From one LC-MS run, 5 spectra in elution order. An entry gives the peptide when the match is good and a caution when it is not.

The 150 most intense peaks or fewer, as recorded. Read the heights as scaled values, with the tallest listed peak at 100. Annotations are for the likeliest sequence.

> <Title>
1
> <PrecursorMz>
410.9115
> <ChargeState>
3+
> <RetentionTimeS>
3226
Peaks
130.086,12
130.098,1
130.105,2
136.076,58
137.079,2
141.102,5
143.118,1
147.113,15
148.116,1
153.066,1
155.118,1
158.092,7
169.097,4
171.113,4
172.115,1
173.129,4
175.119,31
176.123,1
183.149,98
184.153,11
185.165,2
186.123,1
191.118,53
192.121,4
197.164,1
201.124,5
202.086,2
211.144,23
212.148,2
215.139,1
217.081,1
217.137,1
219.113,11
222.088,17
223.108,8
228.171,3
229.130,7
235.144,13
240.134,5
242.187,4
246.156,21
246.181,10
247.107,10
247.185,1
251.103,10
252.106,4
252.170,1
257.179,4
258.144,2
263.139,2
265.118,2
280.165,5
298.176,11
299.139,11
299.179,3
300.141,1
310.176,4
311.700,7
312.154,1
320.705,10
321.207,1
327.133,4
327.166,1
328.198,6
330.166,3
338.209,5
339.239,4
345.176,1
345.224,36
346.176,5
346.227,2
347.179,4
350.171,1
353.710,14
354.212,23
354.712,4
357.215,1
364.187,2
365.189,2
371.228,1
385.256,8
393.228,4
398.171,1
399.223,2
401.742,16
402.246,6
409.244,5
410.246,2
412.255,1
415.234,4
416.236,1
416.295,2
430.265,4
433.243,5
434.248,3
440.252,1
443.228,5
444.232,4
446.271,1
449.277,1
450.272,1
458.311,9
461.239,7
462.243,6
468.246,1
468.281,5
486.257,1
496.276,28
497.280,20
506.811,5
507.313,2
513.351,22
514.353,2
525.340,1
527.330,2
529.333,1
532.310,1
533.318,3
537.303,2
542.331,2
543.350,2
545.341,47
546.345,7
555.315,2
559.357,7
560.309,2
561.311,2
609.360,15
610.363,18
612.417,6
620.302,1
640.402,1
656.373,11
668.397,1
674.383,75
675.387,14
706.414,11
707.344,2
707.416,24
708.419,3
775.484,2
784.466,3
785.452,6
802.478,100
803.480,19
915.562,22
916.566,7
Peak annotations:
802.478 y6
674.383 y5
803.480 y6 13C
401.742 y6++
147.113 y1
675.387 y5 13C
130.086 y1-NH3
656.373 y5-H2O
785.452 b7
402.246 y6++ 13C
393.228 b7++
784.466 y6-H2O
561.311 y4
357.215 internal-KLD
446.271 y3
148.116 y1 13C
Peptide call: QATKKLDLWK
Confidence: 50%

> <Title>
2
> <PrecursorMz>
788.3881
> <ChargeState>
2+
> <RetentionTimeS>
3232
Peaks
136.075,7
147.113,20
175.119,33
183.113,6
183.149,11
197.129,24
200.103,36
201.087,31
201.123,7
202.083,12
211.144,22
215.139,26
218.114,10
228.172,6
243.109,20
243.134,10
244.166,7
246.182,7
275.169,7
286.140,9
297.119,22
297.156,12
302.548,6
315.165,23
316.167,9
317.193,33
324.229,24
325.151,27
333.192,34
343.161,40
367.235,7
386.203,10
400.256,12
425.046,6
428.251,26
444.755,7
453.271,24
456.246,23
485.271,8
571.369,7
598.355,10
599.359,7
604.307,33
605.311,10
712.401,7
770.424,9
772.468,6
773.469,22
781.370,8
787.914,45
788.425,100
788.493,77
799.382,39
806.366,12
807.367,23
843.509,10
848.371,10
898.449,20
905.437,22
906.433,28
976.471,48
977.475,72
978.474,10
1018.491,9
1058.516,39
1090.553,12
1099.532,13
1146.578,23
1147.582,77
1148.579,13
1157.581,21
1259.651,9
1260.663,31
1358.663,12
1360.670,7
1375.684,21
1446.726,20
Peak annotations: no ion series assigned
Peptide call: no peptide assigned

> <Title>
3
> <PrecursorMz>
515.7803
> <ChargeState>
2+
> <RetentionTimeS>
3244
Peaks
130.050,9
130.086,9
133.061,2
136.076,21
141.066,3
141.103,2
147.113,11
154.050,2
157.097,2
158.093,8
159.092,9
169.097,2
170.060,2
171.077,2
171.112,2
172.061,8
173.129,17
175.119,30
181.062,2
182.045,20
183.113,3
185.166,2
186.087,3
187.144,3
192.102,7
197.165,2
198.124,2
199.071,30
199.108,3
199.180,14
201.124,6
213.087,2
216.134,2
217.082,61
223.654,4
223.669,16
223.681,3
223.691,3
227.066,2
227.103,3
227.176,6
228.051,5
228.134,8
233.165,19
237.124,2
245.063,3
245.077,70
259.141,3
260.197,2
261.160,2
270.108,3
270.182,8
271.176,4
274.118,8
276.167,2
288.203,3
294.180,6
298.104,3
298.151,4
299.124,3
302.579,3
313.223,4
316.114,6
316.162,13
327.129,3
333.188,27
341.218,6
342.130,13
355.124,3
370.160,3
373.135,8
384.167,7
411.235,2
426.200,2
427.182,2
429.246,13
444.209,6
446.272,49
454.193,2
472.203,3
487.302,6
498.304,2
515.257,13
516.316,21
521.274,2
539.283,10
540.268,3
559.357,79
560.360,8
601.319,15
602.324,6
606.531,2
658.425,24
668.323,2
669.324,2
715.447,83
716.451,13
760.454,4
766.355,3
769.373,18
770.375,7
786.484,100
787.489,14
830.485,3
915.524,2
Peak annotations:
786.484 y7
715.447 y6
245.077 b2
217.082 a2
175.119 y1
787.489 y7 13C
716.451 y6 13C
158.093 y1-NH3
341.218 internal-IIN
316.114 b3
271.176 y2-NH3
288.203 y2
298.104 b3-H2O
227.066 b2-H2O
915.524 y8
Peptide call: DEAIINSIR
Confidence: 65%

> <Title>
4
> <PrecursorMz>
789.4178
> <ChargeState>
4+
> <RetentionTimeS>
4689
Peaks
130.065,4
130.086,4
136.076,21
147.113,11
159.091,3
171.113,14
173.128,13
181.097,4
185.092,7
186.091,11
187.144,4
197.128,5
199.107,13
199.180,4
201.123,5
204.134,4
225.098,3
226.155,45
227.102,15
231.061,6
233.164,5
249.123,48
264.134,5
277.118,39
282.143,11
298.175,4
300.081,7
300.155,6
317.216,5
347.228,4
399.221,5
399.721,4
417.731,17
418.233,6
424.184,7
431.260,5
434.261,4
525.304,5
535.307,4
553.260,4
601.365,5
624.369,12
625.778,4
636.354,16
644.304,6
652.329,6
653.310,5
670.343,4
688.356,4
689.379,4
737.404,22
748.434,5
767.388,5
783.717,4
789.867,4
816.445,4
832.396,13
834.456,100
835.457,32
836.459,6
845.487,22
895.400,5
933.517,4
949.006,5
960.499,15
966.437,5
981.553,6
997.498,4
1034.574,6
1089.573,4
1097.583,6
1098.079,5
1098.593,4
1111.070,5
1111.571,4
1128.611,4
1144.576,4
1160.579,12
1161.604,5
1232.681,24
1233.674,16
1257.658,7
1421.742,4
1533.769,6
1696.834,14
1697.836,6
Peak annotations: no ion series assigned
Peptide call: unidentified

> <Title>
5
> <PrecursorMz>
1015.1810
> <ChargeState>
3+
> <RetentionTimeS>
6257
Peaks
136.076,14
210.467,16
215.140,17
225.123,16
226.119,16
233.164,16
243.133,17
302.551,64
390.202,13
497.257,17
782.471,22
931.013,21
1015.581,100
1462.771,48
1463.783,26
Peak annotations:
1462.771 y13
1463.783 y13 13C
243.133 b2
497.257 y4
215.140 a2
226.119 internal-PQ
225.123 b2-H2O
136.076 imm(Y)
390.202 b3
Peptide call: ELFLTGESYAGHYIPQLTNALLDHNAR
Confidence: 60%

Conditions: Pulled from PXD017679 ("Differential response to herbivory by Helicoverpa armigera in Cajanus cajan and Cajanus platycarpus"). The biological material was derived from Cajanus cajan. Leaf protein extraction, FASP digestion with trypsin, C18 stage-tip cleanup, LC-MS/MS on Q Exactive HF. Experimental condition: material: leaf. The protein sample was treated with trypsin for digestion. The mass spectrometer used for acquisition was Q Exactive HF.